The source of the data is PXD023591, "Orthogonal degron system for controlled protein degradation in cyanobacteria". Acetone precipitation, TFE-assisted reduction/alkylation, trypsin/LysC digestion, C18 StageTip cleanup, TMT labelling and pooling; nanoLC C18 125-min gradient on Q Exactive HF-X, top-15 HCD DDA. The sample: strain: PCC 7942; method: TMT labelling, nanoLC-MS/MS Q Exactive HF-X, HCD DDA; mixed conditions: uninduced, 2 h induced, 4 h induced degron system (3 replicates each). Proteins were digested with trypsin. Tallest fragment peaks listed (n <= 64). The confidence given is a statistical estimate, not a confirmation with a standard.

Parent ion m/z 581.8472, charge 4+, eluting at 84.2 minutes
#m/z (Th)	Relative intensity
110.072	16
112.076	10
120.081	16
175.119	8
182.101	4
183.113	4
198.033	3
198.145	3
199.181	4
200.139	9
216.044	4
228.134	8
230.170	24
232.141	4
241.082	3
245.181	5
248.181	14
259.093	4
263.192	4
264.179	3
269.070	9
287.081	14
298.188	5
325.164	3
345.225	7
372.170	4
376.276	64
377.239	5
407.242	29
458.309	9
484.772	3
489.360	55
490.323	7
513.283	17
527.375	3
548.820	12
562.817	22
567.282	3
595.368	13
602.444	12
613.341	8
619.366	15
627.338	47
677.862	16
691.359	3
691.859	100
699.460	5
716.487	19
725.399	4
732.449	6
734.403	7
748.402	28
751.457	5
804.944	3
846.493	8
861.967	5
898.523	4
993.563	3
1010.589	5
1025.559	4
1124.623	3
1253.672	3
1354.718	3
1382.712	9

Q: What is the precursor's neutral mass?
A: 2323.360 Da; that is (m/z − 1.00728) times 4.

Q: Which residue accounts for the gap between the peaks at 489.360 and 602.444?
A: The spacing of 113.084 matches leucine or isoleucine (L/I), whose residue mass is 113.084.

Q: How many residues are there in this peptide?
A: 16 residues.

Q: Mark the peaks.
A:
mz,ion
200.139,internal-IN-CO
228.134,internal-IN
230.170,tag ion
241.082,internal-EE-H2O
245.181,y2^2
259.093,internal-EE
376.276,y1
484.772,b6^2
489.360,y2
513.283,b7^2
562.817,b8^2
602.444,y3
627.338,b9^2
691.859,b10^2
699.460,y4-NH3
716.487,y4
748.402,b11^2
804.944,b12^2
861.967,b13^2
1025.559,b7
1124.623,b8
1253.672,b9
1354.718,a10
1382.712,b10

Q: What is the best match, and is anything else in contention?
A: (+229.16)-RVPEEQGVEELINLIK(+229.16), probability 0.99

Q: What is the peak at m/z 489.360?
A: The signal at m/z 489.360 is annotated y2: the last 2 residues (IK), charge 1+.

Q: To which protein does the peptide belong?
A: 4-hydroxy-3-methylbut-2-en-1-yl diphosphate synthase (ferredoxin) (ispG, Q31QC4), residues 380 to 395.

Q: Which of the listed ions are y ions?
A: y1, y2, y3 and y4.